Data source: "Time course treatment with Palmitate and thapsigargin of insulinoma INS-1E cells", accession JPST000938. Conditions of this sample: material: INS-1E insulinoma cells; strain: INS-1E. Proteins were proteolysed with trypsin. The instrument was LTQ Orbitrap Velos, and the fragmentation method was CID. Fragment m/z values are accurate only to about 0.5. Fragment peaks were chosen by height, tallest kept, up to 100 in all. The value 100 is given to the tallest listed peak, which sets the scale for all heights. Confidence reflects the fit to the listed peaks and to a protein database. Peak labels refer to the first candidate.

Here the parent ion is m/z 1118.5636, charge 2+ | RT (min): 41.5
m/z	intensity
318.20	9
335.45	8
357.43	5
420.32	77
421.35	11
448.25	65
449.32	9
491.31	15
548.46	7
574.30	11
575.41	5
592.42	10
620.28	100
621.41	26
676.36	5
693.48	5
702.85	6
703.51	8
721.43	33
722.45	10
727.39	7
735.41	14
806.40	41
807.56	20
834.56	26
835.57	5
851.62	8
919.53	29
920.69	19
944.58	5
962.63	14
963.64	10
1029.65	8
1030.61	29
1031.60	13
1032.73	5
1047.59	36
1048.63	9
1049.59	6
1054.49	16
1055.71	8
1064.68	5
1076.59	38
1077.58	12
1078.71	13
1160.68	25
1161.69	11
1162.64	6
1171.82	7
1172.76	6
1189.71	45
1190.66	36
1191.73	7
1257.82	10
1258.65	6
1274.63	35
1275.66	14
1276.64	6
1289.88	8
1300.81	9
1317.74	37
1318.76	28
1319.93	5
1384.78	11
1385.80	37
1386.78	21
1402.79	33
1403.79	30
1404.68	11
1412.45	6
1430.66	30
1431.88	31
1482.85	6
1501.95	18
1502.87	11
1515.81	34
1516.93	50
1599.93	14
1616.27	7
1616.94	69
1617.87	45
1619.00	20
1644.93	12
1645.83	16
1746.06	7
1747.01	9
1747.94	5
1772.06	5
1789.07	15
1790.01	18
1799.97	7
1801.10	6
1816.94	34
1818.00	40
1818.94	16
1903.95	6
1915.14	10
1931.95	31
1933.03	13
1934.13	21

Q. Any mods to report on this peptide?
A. Yes, an iTRAQ 8-plex tag on the N-terminus and carbamidomethylation on C16.

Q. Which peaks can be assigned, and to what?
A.
- 448.25: y3
- 620.28: y5
- 735.41: y6
- 806.40: y7
- 919.53: y8
- 1047.59: y9
- 1160.68: y10
- 1274.63: y11
- 1402.79: y12
- 1515.81: y13
- 1644.93: y14
- 1816.94: y16
- 420.32: b1
- 491.31: b2
- 592.42: b3
- 721.43: b4
- 834.56: b5
- 962.63: b6
- 1076.59: b7
- 1189.71: b8
- 1317.74: b9
- 1501.95: b11
- 1616.94: b12
- 1789.07: b14
- 318.20: y2-NH3
- 1029.65: y9-H2O
- 1030.61: y9-NH3
- 1384.78: y12-H2O
- 1799.97: y16-NH3
- 574.30: b3-H2O
- 703.51: b4-H2O
- 944.58: b6-H2O
- 1171.82: b8-H2O
- 1300.81: b9-NH3
- 1599.93: b12-NH3
- 1772.06: b14-NH3
- 693.48: a4
- 421.35: b1 13C
- 449.32: y3 13C
- 575.41: b3-H2O 13C
- 621.41: y5 13C
- 722.45: b4 13C
- 807.56: y7 13C
- 835.57: b5 13C
- 920.69: y8 13C
- 963.64: b6 13C
- 1031.60: y9-NH3 13C
- 1077.58: b7 13C
- 1161.69: y10 13C
- 1190.66: b8 13C
- 1275.66: y11 13C
- 1318.76: b9 13C
- 1403.79: y12 13C
- 1502.87: b11 13C
- 1617.87: b12 13C
- 1790.01: b14 13C
- 1801.10: y16-NH3 13C
- 1818.00: y16 13C

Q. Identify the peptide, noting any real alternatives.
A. [iTRAQ8plex]-DATEIQNIQIADGDIC[Carbamidomethyl]R - 99%

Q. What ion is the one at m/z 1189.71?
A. It is b8 at m/z 1189.71: the first 8 residues (DATEIQNI), charge 1+.

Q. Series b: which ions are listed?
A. b1, b2, b3, b4, b5, b6, b7, b8, b9, b11, b12 and b14.

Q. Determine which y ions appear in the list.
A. y3, y5, y6, y7, y8, y9, y10, y11, y12, y13, y14 and y16.

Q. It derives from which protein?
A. Vacuolar protein sorting-associated protein 26C (Vps26c, A0A8I6A9V7, Rattus norvegicus), residues 228 to 244 (not unique: other genes encoding it, 1).